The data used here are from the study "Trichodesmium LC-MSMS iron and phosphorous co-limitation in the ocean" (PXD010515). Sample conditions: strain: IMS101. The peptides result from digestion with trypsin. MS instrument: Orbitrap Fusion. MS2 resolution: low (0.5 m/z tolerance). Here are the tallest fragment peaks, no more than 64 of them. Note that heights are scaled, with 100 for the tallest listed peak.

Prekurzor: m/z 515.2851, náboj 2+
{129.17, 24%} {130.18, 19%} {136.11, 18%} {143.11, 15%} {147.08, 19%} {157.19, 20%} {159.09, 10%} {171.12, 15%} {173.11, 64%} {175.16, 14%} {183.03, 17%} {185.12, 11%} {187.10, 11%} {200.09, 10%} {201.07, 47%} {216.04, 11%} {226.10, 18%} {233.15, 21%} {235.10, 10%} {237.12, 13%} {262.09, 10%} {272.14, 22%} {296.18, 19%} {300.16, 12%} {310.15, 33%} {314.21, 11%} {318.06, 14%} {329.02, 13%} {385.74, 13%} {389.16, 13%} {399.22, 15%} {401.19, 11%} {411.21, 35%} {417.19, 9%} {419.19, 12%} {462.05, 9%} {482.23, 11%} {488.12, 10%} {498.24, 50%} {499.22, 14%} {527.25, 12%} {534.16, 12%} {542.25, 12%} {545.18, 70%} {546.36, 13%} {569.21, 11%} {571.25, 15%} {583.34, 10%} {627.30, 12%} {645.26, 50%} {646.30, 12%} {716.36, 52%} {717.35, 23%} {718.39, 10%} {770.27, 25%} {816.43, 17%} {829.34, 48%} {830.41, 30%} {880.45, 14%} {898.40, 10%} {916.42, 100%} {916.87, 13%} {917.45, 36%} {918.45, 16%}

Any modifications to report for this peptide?
None to report.

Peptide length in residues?
Residue count: 9.

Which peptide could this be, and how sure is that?
ISLAFSTYK
Assignment confidence: 99%
Other contenders: none in contention

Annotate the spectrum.
- 147.08: y(1) +K
- 310.15: y(2) +Y
- 411.21: y(3) +T
- 498.24: y(4) +S
- 645.26: y(5) +F
- 716.36: y(6) +A
- 829.34: y(7) +L
- 916.42: y(8) +S
- 201.07: b(2) +IS
- 314.21: b(3) +L
- 627.30: y(5)-H2O
- 898.40: y(8)-H2O
- 183.03: b(2)-H2O
- 296.18: b(3)-H2O
- 173.11: a(2)
- 136.11: imm. Y
- 499.22: y(4) 13C
- 646.30: y(5) 13C
- 717.35: y(6) 13C
- 830.41: y(7) 13C

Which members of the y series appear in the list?
y1, y2, y3, y4, y5, y6, y7 and y8.

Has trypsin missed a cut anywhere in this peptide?
Missed cleavages: none.

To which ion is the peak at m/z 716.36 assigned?
m/z: 716.36 | Ion: y(6) | Description: the last 6 residues (AFSTYK), charge 1+

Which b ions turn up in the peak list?
b2 and b3.